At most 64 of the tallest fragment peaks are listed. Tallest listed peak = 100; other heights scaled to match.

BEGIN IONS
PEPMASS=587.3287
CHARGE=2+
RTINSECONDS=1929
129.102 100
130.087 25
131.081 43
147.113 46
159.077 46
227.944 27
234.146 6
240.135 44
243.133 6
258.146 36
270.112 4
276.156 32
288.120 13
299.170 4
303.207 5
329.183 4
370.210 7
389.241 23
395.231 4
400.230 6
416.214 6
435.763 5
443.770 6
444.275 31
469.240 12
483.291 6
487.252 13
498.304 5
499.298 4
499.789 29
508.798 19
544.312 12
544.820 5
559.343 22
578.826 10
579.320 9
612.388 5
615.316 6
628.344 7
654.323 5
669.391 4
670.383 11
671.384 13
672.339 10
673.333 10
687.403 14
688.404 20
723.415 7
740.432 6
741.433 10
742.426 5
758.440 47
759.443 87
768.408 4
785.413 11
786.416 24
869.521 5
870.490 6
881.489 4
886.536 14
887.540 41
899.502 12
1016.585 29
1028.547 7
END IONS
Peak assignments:
y1 +K: 147.11
y2 +E: 276.16
y3 +L: 389.24
y5 +GL: 559.34
y6 +Q: 687.40
y7 +A: 758.44
y8 +K: 886.54
y8^2: 443.77
b2 +SA: 159.08
b3 +E: 288.12
b4 +K: 416.21
b5 +A: 487.25
b6 +Q: 615.32
b7 +G: 672.34
b8 +L: 785.41
y1-18: 129.10
y1-17: 130.09
y2-18: 258.15
y6-18: 669.39
y6-17: 670.38
y7-18: 740.43
b3-18: 270.11
b5-18: 469.24
b7-18: 654.32
a2: 131.08
int LE: 243.13
int QGL: 299.17
int AEK: 329.18
int AQGL: 370.21
Leading candidate: SAEKAQGLLEK (confidence 99%)
Mods: none; Explained intensity: 53%; Bond coverage: 9 of 10; Observed mass: 1172.643 Da; Cleavage: one end was not made by the enzyme

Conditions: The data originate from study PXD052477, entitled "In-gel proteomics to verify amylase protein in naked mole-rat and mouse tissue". Species in the dataset: Mus musculus and Heterocephalus glaber. The sample: extract: in-gel tryptic digest. Proteolysis: trypsin. MS instrument: Orbitrap Exploris 480 | fragmentation: HCD.